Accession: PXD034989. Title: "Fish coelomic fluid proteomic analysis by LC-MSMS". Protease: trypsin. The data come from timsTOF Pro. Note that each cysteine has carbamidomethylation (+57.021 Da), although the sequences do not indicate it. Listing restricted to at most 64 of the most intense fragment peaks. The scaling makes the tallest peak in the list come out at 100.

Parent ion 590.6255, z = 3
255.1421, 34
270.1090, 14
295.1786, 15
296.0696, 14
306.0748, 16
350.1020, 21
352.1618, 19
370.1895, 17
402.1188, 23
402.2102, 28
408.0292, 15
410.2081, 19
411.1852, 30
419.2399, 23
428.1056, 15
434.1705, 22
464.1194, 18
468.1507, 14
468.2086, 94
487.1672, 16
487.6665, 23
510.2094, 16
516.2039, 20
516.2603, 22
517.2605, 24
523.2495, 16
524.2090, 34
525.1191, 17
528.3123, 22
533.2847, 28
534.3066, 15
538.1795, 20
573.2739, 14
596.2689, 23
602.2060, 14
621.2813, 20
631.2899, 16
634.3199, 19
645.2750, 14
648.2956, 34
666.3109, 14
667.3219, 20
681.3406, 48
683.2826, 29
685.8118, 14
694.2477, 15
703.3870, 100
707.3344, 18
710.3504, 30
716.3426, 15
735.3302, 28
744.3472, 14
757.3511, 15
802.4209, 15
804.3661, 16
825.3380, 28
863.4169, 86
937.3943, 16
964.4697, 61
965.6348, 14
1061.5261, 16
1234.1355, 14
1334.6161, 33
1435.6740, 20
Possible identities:
1) QIPPTDGPTCLGNFPR 99%
Calculated mass: 1768.8567 Da; Cleavages seen: 8 of 15; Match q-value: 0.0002; Neutral mass: 1768.855 Da
Peak assignments:
- 419.24: y3
- 533.28: y4
- 703.39: y6
- 863.42: y7
- 964.47: y8
- 1061.53: y9
- 1334.62: y12
- 716.34: y13^2
- 255.14: y2-NH3
- 402.21: y3-NH3
- 516.26: y4-NH3
- 573.27: y5-NH3
- 707.33: y13-H2O^2
- 634.32: b6-H2O
- 270.11: internal DGP
- 411.19: internal PPTD
- 468.21: internal PPTDG